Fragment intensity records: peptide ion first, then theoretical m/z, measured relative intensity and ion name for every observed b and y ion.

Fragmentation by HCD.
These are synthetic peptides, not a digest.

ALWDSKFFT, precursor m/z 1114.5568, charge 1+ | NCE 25
185.128;4.00 b2
371.208;7.00 b3
486.235;18.01 b4
542.297;16.00 y4
573.267;29.00 b5
629.329;21.00 y5
701.362;35.01 b6
744.356;10.00 y6
848.430;100.00 b7
930.436;12.00 y7
995.499;83.01 b8

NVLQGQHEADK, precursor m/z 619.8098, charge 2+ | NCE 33
147.113;13.00 y1
214.119;100.00 b2
262.140;9.00 y2
327.203;31.01 b3
333.177;10.00 y3
392.683;3.00 y7^2+
455.261;3.00 b4
456.712;7.00 y8^2+
462.219;11.00 y4
513.254;56.01 y9^2+
562.788;20.00 y10^2+
599.278;17.00 y5
727.337;5.00 y6
784.358;81.01 y7
906.443;4.00 b8
912.417;39.99 y8
977.480;3.00 b9
1025.501;87.99 y9
1092.507;3.00 b10

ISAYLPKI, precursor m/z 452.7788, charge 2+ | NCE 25
132.102;4.00 y1
201.123;34.01 b2
260.197;5.00 y2
272.160;3.00 b3
352.721;1.00 y6^2+
357.250;77.98 y3
387.231;1.00 b7^2+
396.237;3.00 y7^2+
435.224;7.00 b4
470.334;18.01 y4
548.308;1.00 b5
633.397;20.00 y5
704.434;58.98 y6
773.456;5.00 b7
791.466;100.00 y7

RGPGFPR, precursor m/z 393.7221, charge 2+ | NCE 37
175.119;91.26 y1
214.130;10.00 b2
272.172;31.25 y2
287.161;20.00 y5^2+
311.183;2.50 b3
368.204;78.76 b4
419.240;10.00 y3
476.262;33.74 y4
515.273;96.24 b5
573.314;66.26 y5
612.325;11.25 b6
630.336;100.00 y6

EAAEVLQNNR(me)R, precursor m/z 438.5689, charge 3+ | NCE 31
175.119;9.00 y1
201.087;22.00 b2
287.164;3.00 y4^2+
351.194;12.00 y5^2+
407.736;58.98 y6^2+
457.270;100.00 y7^2+
521.791;68.99 y8^2+
557.310;74.02 y9^2+
592.828;14.00 y10^2+

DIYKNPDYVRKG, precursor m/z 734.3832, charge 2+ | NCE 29
204.134;2.00 y2
229.118;17.00 b2
360.235;5.00 y3
392.182;13.00 b3
417.727;1.00 y7^2+
459.304;4.00 y4
474.749;4.00 y8^2+
520.277;9.00 b4
538.796;25.00 y9^2+
620.328;39.99 y10^2+
622.367;22.00 y5
632.820;3.00 b10^2+
634.320;28.00 b5
676.870;11.00 y11^2+
696.867;7.00 b11^2+
731.372;2.00 b6
737.394;5.00 y6
834.447;100.00 y7
846.399;5.00 b7
948.490;66.99 y8
1076.585;17.00 y9
1108.531;1.00 b9
1239.648;7.00 y10

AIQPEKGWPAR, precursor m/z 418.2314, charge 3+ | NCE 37
172.108;8.00 y3^2+
175.119;52.00 y1
185.128;14.00 b2
246.156;11.00 y2
313.187;1.00 b3
343.209;85.99 y3
357.706;11.00 y6^2+
422.227;2.00 y7^2+
470.754;9.00 y8^2+
529.288;22.00 y4
586.310;100.00 y5
714.405;43.99 y6
843.447;39.99 y7
940.500;6.00 y8

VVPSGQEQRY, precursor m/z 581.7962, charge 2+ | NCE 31
182.081;2.00 y1
199.144;9.00 b2
338.182;1.00 y2
466.241;5.00 y3
482.728;100.00 y8^2+
491.259;2.00 b9^2+
532.262;2.00 y9^2+
595.283;5.00 y4
723.342;7.00 y5
780.363;17.00 y6
867.396;24.00 y7
964.448;39.99 y8

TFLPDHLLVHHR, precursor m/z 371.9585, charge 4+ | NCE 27
156.593;4.76 y2^2+
175.119;27.39 y1
225.122;17.86 y3^2+
249.123;19.04 b2
274.656;4.76 y4^2+
304.516;9.52 y7^3+
312.178;35.72 y2
331.198;7.14 y5^2+
342.858;1.19 y8^3+
375.209;100.00 y9^3+
387.740;8.33 y6^2+
412.904;17.86 y10^3+
449.237;42.85 y3
456.270;64.31 y7^2+
513.783;39.28 y8^2+
548.305;38.09 y4
562.310;100.00 y9^2+
618.852;1.19 y10^2+
661.389;52.39 y5
774.473;25.00 y6
911.532;7.14 y7
1026.559;1.19 y8

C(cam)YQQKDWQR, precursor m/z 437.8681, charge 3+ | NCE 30
175.119;46.04 y1
245.132;2.63 y3^2+
303.178;40.80 y2
324.101;19.74 b2
366.693;18.42 y5^2+
412.174;2.63 b6^2+
430.722;2.63 y6^2+
452.160;14.48 b3
489.257;96.04 y3
494.752;10.53 y7^2+
576.283;38.16 y8^2+
604.284;100.00 y4
732.379;32.89 y5
860.437;17.10 y6

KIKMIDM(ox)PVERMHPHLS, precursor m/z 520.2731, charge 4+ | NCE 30
106.050;17.08 y1
110.071;17.08 immonium H
219.134;19.51 y2
242.186;12.19 b2
356.193;4.88 y3
365.220;12.19 b6^2+
401.541;19.51 y10^3+
438.738;9.75 b7^2+
450.553;4.88 y11^3+
453.246;26.83 y4
487.264;12.19 b8^2+
488.896;2.44 y12^3+
503.748;7.32 y8^2+
542.616;7.32 b13^3+
553.282;9.75 y9^2+
590.305;7.32 y5
601.320;2.44 b10^2+
601.809;100.00 y10^2+
612.969;21.95 y15^3+
614.406;2.44 b5
620.653;31.71 b15^3+
650.663;29.27 y16^3+
658.348;7.32 b16^3+
675.326;19.51 y11^2+
729.433;9.75 b6
732.840;9.75 y12^2+
789.382;4.88 y13^2+
813.420;12.19 b13^2+
854.902;14.64 y14^2+
876.468;2.44 b7

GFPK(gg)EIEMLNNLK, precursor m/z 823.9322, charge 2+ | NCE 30
147.113;2.00 y1
260.197;2.00 y2
374.240;1.00 y3
488.283;3.00 y4
601.367;2.00 y5
673.361;3.00 y10^2+
721.887;100.00 y11^2+
732.407;3.00 y6
795.421;1.00 y12^2+
861.450;5.00 y7
974.534;6.00 y8
1103.577;8.00 y9
1345.714;2.00 y10
1442.767;2.00 y11

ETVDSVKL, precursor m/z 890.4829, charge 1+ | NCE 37
231.098;47.00 b2
260.197;100.00 y2
330.166;9.00 b3
359.265;8.00 y3
445.193;13.00 b4
446.297;12.00 y4
532.225;11.00 b5

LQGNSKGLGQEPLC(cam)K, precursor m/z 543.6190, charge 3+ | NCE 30
147.113;5.00 y1
242.150;21.00 b2
259.144;4.00 y4^2+
299.171;2.00 b3
307.143;18.01 y2
420.228;2.00 y3
500.246;13.00 b5
517.280;37.01 y4
556.788;2.00 b11^2+
565.305;5.00 y10^2+
608.821;7.00 y11^2+
646.323;7.00 y5
665.843;6.00 y12^2+
685.363;6.00 b7
694.354;100.00 y13^2+
741.872;2.00 b14^2+
758.383;15.00 y14^2+
774.381;2.00 y6
831.403;16.00 y7
944.487;3.00 y8
1001.508;18.01 y9
1129.603;1.00 y10